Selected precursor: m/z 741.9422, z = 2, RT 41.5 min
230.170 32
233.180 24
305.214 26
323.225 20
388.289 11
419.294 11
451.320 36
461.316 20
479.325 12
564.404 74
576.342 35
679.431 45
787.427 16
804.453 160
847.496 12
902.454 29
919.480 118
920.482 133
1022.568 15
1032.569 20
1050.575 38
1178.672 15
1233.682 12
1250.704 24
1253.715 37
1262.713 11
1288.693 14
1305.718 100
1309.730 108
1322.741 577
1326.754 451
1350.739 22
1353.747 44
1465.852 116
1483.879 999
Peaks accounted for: 804.453 (b4) | 920.482 (b5+i) | 919.480 (b5) | 564.404 (y2) | 679.431 (y3) | 451.320 (y1) | 576.342 (b2) | 902.454 (b5-17) | 305.214 (intact tag) | 461.316 (b1) | 1032.569 (b6) | 787.427 (b4-17) | 1022.568 (y6)
Sequence: [TMTpro]-RDLDDLK[TMTpro]
Est. probability: 99%
Modified residues: a TMTpro tag on the N-terminus and a TMTpro tag on K7
Mass error: -0.0 ppm
Backbone bonds with an ion: 5 of 6
Organism: Rattus norvegicus

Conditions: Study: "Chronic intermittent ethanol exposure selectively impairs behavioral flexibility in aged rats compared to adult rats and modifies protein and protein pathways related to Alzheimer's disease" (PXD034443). Source organism: Rattus norvegicus. Recorded for this sample: material: hippocampus; time: aged (70 weeks old at start); tmt mix: ethanol gavage and water gavage rats; fraction: 22. The digestion used trypsin. Acquisition instrument: Q Exactive HF.